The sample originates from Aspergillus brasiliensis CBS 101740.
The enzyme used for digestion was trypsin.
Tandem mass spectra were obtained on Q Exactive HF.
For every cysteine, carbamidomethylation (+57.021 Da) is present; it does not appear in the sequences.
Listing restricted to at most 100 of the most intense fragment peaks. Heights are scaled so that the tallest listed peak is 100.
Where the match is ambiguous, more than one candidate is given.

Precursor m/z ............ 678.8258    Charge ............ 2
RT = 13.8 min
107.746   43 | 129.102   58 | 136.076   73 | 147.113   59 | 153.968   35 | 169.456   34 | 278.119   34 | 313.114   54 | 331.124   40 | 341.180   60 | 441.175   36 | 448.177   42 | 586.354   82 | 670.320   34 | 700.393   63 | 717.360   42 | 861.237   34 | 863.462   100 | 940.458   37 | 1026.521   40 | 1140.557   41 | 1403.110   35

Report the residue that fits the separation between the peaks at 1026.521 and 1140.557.
The spacing of 114.036 matches asparagine (N), whose residue mass is 114.043.

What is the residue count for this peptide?
A total of 11 residues.

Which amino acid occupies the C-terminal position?
That is lysine (K).

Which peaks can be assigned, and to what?
863.462  y7
586.354  y5
136.076  Y immonium
700.393  y6
341.180  PDK internal
147.113  y1
129.102  y1-H2O
313.114  b3-H2O
1140.557  y9
331.124  b3
1026.521  y8
441.175  NYY internal
670.320  precursor-NH3++

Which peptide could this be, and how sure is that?
* ESNYYNPDKVK, probability 0.99

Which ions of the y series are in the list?
y1, y5, y6, y7, y8 and y9.

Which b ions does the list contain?
b3.